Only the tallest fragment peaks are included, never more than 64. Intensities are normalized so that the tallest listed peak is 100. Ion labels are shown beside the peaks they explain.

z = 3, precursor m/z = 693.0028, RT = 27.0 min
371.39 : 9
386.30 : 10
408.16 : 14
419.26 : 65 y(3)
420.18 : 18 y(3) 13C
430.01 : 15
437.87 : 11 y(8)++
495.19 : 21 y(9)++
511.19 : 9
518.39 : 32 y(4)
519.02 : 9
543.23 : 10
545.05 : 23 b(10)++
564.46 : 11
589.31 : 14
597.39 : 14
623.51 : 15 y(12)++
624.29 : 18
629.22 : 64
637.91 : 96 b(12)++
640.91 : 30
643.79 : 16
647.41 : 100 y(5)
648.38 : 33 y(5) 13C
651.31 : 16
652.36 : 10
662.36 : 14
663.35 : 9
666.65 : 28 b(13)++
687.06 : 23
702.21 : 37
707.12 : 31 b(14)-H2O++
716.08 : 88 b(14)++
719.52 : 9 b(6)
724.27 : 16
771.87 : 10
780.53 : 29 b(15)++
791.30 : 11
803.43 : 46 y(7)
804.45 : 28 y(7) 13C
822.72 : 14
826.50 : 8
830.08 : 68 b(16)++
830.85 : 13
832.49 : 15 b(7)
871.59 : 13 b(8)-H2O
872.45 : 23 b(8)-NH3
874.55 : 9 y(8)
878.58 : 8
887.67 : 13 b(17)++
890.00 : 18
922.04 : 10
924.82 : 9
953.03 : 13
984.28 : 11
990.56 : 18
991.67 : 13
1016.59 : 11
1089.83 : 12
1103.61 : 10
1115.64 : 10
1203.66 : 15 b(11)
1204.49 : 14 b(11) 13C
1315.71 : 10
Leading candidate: RSFVDNLGAQDAGVEVDER (99%)
Molecular formula: C86H137N27O33; Theoretical neutral mass: 2075.9872 Da; Mass error: -0.3 ppm; Matched intensity: 59%; Bond coverage: 10 of 18

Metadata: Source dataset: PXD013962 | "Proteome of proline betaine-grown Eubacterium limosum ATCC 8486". The sample was prepared from Eubacterium limosum. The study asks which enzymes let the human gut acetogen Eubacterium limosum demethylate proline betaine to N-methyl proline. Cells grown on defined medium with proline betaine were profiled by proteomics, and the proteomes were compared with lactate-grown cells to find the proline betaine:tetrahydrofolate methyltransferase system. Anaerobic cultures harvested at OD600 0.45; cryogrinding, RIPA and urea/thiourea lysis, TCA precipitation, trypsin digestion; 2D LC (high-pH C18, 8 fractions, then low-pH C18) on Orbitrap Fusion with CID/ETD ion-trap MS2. Sample details: strain: ATCC 8486; material: cells; medium: defined medium with 50 mM proline betaine; treatment: growth substrate proline betaine. Peptides were generated by digestion with trypsin. Run on Orbitrap Fusion. Low-resolution MS/MS; allow 0.5 m/z on fragment masses.